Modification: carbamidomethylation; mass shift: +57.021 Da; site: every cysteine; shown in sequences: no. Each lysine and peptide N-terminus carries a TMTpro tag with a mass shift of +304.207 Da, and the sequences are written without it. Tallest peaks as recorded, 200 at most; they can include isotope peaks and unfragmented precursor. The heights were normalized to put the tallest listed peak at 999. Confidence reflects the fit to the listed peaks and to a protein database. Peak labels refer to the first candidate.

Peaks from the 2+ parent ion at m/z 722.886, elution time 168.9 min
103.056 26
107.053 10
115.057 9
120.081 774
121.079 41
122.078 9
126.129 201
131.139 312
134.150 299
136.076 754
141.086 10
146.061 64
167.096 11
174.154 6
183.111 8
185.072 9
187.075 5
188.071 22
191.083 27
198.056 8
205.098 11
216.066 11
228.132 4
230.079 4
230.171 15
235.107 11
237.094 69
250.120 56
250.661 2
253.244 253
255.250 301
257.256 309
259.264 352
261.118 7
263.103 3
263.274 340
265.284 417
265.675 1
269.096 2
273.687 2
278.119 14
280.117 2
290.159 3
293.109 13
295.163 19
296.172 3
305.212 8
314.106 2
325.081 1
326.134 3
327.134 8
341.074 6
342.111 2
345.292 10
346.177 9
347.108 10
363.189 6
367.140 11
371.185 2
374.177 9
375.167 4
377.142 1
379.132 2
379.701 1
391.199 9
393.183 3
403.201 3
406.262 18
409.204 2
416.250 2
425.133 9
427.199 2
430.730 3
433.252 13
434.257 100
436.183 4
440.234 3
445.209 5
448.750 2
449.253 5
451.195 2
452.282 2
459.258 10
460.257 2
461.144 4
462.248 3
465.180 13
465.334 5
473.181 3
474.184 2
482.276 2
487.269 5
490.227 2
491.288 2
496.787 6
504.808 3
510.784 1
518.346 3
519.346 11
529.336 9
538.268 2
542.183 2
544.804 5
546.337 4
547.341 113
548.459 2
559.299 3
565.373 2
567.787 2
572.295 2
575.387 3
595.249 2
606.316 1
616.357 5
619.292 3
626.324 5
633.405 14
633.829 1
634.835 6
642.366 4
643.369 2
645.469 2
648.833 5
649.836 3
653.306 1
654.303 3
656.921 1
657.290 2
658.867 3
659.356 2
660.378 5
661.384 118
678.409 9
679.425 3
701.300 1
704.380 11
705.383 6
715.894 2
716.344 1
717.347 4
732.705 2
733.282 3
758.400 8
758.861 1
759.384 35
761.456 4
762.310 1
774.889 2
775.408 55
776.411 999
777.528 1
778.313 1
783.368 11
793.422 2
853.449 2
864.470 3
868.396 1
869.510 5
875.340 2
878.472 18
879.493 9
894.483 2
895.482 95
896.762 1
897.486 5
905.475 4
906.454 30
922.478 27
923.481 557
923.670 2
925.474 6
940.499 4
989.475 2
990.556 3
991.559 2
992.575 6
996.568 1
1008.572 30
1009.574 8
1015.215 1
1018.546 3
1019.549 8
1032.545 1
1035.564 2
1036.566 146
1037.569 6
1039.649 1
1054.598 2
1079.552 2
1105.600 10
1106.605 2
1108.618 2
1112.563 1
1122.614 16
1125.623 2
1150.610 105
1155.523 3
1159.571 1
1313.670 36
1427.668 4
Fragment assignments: {"295.163": "y2 +YL", "409.204": "y3 +N", "434.257": "b1 +E", "547.341": "b2 +L", "661.384": "b3 +N", "776.411": "b4 +D", "923.481": "b5 +F", "1036.566": "b6 +I", "1150.610": "b7 +N", "1313.670": "b8 +Y", "391.199": "y3-H2O", "529.336": "b2-H2O", "758.400": "b4-H2O", "759.384": "b4-NH3", "905.475": "b5-H2O", "906.454": "b5-NH3", "1018.546": "b6-H2O", "406.262": "a1", "519.346": "a2", "895.482": "a5", "1008.572": "a6", "1122.614": "a7", "228.132": "internal-LN", "230.079": "internal-ND", "235.107": "internal-DF-CO", "263.103": "internal-DF", "490.227": "internal-LNDF", "538.268": "internal-FINY", "120.081": "imm(F)", "136.076": "imm(Y)", "305.212": "intact tag", "126.129": "tag reporter", "131.139": "tag reporter", "134.150": "tag reporter", "1009.574": "a6 isotope", "1037.569": "b6 isotope"}
Call: ELNDFINYL [0.99]
Modifications: only the fixed ones | Bonds covered: 8 of 8 | Observed mass: 1443.757 Da | Cleavage: one end was not made by the enzyme | Order not fixed by the main ion series: none

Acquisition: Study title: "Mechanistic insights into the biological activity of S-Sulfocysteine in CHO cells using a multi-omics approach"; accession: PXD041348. organism=Cricetulus griseus. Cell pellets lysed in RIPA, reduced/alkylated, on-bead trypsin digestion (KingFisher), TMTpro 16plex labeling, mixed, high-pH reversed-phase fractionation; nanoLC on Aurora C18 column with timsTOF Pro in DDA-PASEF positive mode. Recorded for this sample: run type: fraction series; strain: CHO-K1 GS; material: cells; extract: tryptic peptides, high pH reversed-phase fraction; fraction: fraction 2. Cleaved with trypsin. The mass spectrometer used for acquisition was timsTOF Pro.